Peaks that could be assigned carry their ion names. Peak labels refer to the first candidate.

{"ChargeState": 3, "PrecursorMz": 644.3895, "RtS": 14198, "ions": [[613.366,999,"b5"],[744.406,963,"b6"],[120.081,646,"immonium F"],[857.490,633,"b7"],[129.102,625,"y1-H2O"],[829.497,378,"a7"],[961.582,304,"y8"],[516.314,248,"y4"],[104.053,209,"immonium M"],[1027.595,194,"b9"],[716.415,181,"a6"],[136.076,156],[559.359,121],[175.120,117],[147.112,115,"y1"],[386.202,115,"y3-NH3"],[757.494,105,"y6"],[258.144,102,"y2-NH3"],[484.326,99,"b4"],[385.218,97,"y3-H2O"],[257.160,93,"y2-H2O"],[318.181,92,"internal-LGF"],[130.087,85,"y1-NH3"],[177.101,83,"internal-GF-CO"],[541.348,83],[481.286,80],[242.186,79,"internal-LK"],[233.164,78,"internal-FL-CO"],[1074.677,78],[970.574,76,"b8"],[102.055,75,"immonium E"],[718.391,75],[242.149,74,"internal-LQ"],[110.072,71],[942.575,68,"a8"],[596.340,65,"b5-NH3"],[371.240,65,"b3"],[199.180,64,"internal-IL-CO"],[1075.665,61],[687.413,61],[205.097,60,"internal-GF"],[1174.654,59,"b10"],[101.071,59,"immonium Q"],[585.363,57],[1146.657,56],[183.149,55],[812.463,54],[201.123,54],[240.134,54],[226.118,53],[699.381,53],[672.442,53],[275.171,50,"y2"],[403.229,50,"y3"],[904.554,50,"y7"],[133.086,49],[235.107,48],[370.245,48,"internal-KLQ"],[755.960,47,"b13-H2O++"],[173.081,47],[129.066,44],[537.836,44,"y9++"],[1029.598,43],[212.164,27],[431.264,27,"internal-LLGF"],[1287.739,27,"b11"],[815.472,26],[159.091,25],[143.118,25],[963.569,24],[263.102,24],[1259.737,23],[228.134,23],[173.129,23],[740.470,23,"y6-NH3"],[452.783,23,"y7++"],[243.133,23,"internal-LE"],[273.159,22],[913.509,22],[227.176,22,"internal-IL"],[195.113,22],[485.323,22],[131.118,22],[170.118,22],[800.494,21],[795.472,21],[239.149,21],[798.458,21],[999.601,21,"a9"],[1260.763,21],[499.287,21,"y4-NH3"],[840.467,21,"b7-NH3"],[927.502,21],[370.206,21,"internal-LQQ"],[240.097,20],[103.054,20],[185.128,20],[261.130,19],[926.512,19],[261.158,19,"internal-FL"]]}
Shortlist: {"RTILEMLLGFLKLQQK": "99%"}
PTMs: none | Error: +1.5 ppm | Protein's organism: Homo sapiens | Observed mass: 1930.147 Da

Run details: Species sampled: Homo sapiens. enzyme=trypsin. Precursors were fragmented using HCD.